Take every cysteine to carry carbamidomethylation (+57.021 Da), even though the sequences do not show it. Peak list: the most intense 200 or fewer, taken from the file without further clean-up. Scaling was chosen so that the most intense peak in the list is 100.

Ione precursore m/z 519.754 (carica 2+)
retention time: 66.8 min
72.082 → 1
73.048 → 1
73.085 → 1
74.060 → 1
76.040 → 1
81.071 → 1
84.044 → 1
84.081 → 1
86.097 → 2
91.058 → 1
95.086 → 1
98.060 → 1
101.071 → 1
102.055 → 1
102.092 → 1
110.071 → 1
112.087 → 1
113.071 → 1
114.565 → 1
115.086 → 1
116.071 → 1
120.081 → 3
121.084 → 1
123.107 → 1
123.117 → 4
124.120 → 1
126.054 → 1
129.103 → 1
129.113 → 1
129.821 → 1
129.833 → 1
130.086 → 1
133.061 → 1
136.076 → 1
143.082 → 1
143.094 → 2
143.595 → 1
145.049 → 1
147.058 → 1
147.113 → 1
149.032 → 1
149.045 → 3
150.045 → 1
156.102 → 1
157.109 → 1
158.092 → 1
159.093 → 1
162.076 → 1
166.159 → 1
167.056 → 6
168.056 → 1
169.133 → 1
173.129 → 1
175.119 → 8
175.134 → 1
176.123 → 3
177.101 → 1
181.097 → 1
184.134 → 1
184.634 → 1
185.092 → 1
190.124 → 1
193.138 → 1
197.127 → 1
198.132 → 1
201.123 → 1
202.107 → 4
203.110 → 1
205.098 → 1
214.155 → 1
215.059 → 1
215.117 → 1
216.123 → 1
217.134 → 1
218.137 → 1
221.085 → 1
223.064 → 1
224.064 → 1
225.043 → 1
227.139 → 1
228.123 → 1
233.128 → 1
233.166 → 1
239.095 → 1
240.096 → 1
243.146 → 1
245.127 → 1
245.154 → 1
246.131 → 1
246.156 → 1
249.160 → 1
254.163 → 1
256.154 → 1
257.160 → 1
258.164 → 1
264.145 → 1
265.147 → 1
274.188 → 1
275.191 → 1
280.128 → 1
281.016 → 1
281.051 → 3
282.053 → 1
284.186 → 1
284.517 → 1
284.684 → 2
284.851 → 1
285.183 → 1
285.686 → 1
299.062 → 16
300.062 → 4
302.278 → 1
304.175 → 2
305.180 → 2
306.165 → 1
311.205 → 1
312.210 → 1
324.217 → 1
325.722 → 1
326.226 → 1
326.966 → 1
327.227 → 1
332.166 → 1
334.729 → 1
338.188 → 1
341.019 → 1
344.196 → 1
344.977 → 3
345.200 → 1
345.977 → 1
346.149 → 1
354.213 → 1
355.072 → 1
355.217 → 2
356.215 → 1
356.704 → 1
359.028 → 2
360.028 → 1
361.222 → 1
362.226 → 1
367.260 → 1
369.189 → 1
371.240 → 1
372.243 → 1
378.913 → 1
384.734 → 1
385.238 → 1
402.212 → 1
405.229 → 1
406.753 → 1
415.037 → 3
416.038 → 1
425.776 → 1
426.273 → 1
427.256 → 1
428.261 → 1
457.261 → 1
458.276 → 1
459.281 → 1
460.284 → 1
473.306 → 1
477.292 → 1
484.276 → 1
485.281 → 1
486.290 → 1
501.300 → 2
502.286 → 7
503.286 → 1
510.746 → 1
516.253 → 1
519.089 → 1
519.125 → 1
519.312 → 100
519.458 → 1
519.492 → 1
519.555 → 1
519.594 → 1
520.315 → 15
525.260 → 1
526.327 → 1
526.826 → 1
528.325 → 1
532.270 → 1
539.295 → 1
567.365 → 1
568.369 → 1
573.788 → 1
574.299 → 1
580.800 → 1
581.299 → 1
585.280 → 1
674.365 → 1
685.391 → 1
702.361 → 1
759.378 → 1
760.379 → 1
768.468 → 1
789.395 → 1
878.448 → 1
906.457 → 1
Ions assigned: 120.08 is imm F; 86.10 is imm L/I; 133.06 is y(2); 759.38 is b(7); 136.08 is imm Y; 702.36 is b(6); 112.09 is imm R-17; 76.04 is y(1); 121.08 is imm F 13C; 539.30 is b(5); 878.45 is a(8); 84.04 is a(1); 760.38 is b(7) 13C; 510.75 is precursor-18^2; 280.13 is y(3); 906.46 is b(8); 101.07 is imm Q; 74.06 is imm T; 674.37 is a(6); 129.11 is imm R
Peptide matches:
1) [Gln->pyro-Glu]-QGRTLYGFGG	highly likely
Calculated monoisotopic mass: 1037.4930 Da
Bonds covered: 5 of 9
Measured neutral mass: 1037.493 Da
Order not fixed by the main ion series: Q1-L5

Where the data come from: Sample: Ectocarpus siliculosus. Conditions of this sample: strain: Ec32; material: histones from isolated nuclei; extract: acid-extracted histones, SDS-PAGE gel band, protease digest. Peptides were produced with trypsin as the protease. Instrument = Q Exactive HF-X; fragmentation = HCD.